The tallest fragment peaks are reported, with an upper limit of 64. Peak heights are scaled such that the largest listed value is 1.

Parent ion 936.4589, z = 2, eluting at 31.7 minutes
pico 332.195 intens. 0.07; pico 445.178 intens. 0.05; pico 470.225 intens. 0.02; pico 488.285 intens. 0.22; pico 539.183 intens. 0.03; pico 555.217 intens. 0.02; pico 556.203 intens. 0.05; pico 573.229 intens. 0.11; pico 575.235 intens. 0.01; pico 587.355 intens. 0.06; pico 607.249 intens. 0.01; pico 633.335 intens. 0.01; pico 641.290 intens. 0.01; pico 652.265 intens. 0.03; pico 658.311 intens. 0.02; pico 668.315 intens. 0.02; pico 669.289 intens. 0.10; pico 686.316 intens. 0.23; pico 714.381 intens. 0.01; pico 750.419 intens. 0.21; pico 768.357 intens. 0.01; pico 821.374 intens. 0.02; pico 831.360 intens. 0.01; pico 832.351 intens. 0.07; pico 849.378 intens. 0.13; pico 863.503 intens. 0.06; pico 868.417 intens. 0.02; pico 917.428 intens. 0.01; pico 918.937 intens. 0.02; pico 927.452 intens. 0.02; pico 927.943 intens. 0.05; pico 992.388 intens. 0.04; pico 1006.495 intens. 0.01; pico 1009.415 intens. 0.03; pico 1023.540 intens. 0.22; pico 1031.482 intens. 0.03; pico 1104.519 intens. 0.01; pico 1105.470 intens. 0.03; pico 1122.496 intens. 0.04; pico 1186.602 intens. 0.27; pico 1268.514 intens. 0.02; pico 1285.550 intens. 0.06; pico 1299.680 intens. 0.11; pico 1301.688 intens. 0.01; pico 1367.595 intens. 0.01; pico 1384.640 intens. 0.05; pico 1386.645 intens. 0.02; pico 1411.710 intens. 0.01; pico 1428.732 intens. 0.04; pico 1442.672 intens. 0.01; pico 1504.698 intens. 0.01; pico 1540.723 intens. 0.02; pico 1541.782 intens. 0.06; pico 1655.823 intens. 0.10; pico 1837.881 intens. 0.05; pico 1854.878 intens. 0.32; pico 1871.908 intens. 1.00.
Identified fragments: {"y3+": 332.195, "y5+": 488.285, "b5-H2O+": 555.217, "b5-NH3+": 556.203, "b5+": 573.229, "y6+": 587.355, "b6-NH3+": 669.289, "b6+": 686.316, "y12++": 714.381, "y7+": 750.419, "b7-H2O+": 831.360, "b7-NH3+": 832.351, "b7+": 849.378, "y8+": 863.503, "p-H2O++": 927.452, "p-NH3++": 927.943, "b8-NH3+": 992.388, "b8+": 1009.415, "y9+": 1023.540, "b9-NH3+": 1105.470, "b9+": 1122.496, "y10+": 1186.602, "b10+": 1285.550, "y11+": 1299.680, "b11-NH3+": 1367.595, "b11+": 1384.640, "b13+": 1540.723, "y13+": 1541.782, "y14+": 1655.823, "p+": 1871.908}
Best match: DTNNQLYC[Carbamidomethyl]IYVGVGQK (99%)
Molecular formula: C81H126N22O27S | Precursor mass error: +8.0 ppm | Share of listed intensity explained: 81% | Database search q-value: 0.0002 | Taxon: Phytophthora nicotianae | Observed mass: 1870.903 Da

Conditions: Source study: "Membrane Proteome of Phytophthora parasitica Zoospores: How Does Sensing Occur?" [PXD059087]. The sample analysed here came from Phytophthora nicotianae. Flagella and cell bodies separated, membrane proteins enriched (Mem-PER kit), SDS-PAGE gel bands trypsin-digested, C18 desalted; nanoElute C18 Aurora column, timsTOF Pro, positive DDA-PASEF, PEAKS label-free quantification. Experimental condition: material: zoospore flagella membrane fraction; time: zoospore stage; medium: V8 liquid medium, then 2% water agar for 7 days, zoospores released in water; extract: membrane-enriched (Mem-PER), SDS-PAGE gel band in-gel tryptic digest. Proteins were proteolysed with trypsin. Instrument = timsTOF Pro.